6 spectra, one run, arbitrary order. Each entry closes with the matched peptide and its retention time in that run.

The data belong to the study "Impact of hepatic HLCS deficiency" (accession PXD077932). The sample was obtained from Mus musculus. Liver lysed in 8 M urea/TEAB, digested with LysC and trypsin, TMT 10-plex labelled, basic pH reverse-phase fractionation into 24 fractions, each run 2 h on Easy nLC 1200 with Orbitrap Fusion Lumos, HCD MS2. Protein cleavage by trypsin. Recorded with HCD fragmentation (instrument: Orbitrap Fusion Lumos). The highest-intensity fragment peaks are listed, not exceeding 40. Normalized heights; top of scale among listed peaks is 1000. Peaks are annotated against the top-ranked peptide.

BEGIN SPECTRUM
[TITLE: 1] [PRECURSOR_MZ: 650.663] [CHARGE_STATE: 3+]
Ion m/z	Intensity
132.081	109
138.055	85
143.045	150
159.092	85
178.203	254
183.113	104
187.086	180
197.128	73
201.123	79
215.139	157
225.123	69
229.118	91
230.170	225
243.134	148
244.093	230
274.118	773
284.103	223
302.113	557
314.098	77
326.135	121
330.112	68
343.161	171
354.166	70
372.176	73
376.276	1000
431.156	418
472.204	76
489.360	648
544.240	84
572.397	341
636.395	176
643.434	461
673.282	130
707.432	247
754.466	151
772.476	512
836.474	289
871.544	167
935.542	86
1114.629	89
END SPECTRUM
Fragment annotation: {"376.28": "y1 +K(tmt)", "489.36": "y2 +I", "636.40": "y3 +M(ox)", "707.43": "y4 +A", "836.47": "y5 +E", "935.54": "y6 +V", "302.11": "b2 +DW", "431.16": "b3 +E", "544.24": "b4 +I", "673.28": "b5 +E", "572.40": "y3-CH4SO", "643.43": "y4-CH4SO", "772.48": "y5-CH4SO", "871.54": "y6-CH4SO", "1114.63": "y8-CH4SO", "284.10": "b2-H2O", "274.12": "a2", "201.12": "internal-EV-CO", "215.14": "internal-EI-CO", "225.12": "internal-EI-H2O", "229.12": "internal-EV", "243.13": "internal-EI", "244.09": "internal-DQ", "343.16": "internal-VDQ", "354.17": "internal-EIE-H2O", "372.18": "internal-EIE", "472.20": "internal-EVDQ", "159.09": "immonium W", "230.17": "tag ion"}
Proposed peptides:
1) DWEIEVDQVEAM(ox)IK(tmt), confident
Eluted at 69.7 min

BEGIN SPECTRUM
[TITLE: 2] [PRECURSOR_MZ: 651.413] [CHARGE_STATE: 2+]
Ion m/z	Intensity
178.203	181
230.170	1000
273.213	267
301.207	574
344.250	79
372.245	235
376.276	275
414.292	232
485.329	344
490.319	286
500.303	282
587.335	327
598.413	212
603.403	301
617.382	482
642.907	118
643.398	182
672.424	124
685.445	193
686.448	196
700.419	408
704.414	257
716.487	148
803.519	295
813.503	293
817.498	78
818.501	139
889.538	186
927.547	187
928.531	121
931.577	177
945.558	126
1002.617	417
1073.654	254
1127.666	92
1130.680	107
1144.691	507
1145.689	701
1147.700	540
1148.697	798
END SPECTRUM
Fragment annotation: {"376.28": "y1 +K(tmt)", "617.38": "y4 +PGS", "704.41": "y5 +S", "817.50": "y6 +L", "301.21": "b1 +(tmt)-A", "414.29": "b2 +L", "485.33": "b3 +A", "598.41": "b4 +L", "685.45": "b5 +S", "273.21": "a1", "230.17": "tag ion"}
Proposed peptides:
1) (tmt)-ALALSPGSK(tmt), confident
Eluted at 48.5 min

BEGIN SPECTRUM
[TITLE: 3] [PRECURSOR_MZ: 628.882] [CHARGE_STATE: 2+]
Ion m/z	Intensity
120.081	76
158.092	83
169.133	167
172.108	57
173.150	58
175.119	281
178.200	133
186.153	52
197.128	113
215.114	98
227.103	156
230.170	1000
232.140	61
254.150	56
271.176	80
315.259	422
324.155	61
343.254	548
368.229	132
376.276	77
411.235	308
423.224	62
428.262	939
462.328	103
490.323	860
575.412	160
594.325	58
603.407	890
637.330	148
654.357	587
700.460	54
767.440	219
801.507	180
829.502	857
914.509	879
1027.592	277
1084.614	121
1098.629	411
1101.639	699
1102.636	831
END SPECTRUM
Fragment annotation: {"175.12": "y1 +R", "232.14": "y2 +G", "428.26": "y4 +PV", "654.36": "y6 +PE", "767.44": "y7 +L", "914.51": "y8 +F", "343.25": "b1 +(tmt)-I", "490.32": "b2 +F", "603.41": "b3 +L", "700.46": "b4 +P", "829.50": "b5 +E", "158.09": "y1-NH3", "215.11": "y2-NH3", "411.24": "y4-NH3", "637.33": "y6-NH3", "315.26": "a1", "462.33": "a2", "575.41": "a3", "801.51": "a5", "169.13": "internal-PV-CO", "197.13": "internal-PV", "227.10": "internal-PE", "254.15": "internal-PVG", "324.16": "internal-PEP", "423.22": "internal-PEPV", "120.08": "immonium F", "230.17": "tag ion"}
Proposed peptides:
1) (tmt)-IFLPEPVGR, confident
Eluted at 62.5 min

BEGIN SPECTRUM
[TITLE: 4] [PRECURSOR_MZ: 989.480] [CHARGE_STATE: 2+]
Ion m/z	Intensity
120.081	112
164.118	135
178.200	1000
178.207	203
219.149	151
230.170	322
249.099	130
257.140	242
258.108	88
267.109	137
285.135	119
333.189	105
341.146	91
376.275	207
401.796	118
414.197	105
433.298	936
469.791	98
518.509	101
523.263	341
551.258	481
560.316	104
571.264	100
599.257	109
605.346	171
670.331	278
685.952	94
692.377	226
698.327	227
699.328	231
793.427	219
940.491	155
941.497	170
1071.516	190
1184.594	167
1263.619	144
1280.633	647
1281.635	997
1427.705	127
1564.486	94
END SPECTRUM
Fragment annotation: {"376.28": "y1 +K(tmt)", "433.30": "y2 +G", "605.35": "y4 +GD", "692.38": "y5 +S", "793.43": "y6 +T", "940.49": "y7 +F", "1280.63": "y10 +PNE", "1427.71": "y11 +F", "414.20": "b4", "551.26": "b5 +H", "698.33": "b6 +F", "523.26": "a5", "670.33": "a6", "341.15": "internal-PNE", "120.08": "immonium F", "230.17": "tag ion", "941.50": "y7 isotope", "1281.64": "y10 isotope"}
Proposed peptides:
1) VGQEHFPNEFTSGDGK(tmt), confident
Eluted at 44.4 min

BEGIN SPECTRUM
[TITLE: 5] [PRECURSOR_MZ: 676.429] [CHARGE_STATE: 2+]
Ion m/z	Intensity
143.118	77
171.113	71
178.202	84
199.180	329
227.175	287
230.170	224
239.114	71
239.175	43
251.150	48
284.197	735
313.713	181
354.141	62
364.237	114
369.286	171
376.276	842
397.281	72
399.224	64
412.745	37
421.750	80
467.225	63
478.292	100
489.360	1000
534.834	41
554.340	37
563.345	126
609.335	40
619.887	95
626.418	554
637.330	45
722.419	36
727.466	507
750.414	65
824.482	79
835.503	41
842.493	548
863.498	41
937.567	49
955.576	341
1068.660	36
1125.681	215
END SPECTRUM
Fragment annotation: {"376.28": "y1 +K(tmt)", "489.36": "y2 +L", "626.42": "y3 +H", "727.47": "y4 +T", "842.49": "y5 +D", "421.75": "y5++", "955.58": "y6 +L", "478.29": "y6++", "1068.66": "y7 +L", "534.83": "y7++", "1125.68": "y8 +G", "563.35": "y8++", "619.89": "y9++ +L", "227.18": "b2 +IL", "284.20": "b3 +G", "397.28": "b4 +L", "863.50": "b8", "824.48": "y5-H2O", "412.75": "y5-H2O++", "937.57": "y6-H2O", "554.34": "y8-H2O++", "199.18": "a2", "369.29": "a4", "835.50": "a8", "143.12": "internal-LG-CO", "171.11": "internal-LG", "239.11": "internal-TH", "251.15": "internal-HL", "354.14": "internal-DTH", "399.22": "internal-GLLD", "467.23": "internal-LDTH", "230.17": "tag ion"}
Proposed peptides:
1) ILGLLDTHLK(tmt), confident
Eluted at 59.4 min

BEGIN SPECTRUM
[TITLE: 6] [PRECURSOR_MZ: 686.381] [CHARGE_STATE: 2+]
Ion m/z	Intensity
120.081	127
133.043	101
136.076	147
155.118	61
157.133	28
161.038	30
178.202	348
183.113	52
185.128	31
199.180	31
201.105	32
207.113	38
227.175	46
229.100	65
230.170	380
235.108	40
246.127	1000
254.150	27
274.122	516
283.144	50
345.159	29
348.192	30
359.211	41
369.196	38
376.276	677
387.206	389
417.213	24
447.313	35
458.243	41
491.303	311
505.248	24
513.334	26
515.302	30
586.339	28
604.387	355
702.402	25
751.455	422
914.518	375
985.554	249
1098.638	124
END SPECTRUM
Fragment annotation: {"376.28": "y1 +K(tmt)", "491.30": "y2 +D", "604.39": "y3 +L", "751.46": "y4 +F", "914.52": "y5 +Y", "985.55": "y6 +A", "1098.64": "y7 +L", "274.12": "b2 +C(cam)L", "387.21": "b3 +L", "458.24": "b4 +A", "369.20": "b3-H2O", "133.04": "a1", "246.13": "a2", "359.21": "a3", "157.13": "internal-LA-CO", "185.13": "internal-LA", "199.18": "internal-LL-CO", "207.11": "internal-AY-CO", "227.18": "internal-LL", "235.11": "internal-AY", "348.19": "internal-LAY", "120.08": "immonium F", "136.08": "immonium Y", "230.17": "tag ion"}
Proposed peptides:
1) C(cam)LLAYFLDK(tmt), confident
Eluted at 71.9 min